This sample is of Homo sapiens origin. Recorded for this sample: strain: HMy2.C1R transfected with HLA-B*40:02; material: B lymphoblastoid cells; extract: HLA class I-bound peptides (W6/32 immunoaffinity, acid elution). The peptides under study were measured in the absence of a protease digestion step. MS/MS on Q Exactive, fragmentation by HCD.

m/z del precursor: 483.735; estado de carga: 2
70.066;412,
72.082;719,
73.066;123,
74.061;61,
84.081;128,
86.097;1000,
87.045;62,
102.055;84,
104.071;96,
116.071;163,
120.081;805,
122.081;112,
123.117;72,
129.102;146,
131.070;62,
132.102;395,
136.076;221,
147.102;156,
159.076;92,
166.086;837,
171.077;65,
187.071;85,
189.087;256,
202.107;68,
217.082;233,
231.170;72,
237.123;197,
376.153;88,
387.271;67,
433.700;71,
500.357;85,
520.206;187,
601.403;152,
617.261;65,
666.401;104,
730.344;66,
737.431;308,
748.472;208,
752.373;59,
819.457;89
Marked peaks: immonium P 70.066 | immonium V 72.082 | immonium L/I 86.097 | immonium E 102.055 | immonium F 120.081 | y1 166.086 | y2 237.123 | b3 376.153 | b5 520.206 | b6 617.261 | b7 730.344
Rank 1: M(ox)EVSGPLAF
Certainty: almost certain
Chemical formula: C43H67N9O14S
Theoretical neutral mass: 965.4528 Da
Intensity explained: 54%
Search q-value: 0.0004
Protein's organism: Homo sapiens
Measured neutral mass: 965.455 Da
Order not shown by the fragments: M1-V3, S4-G5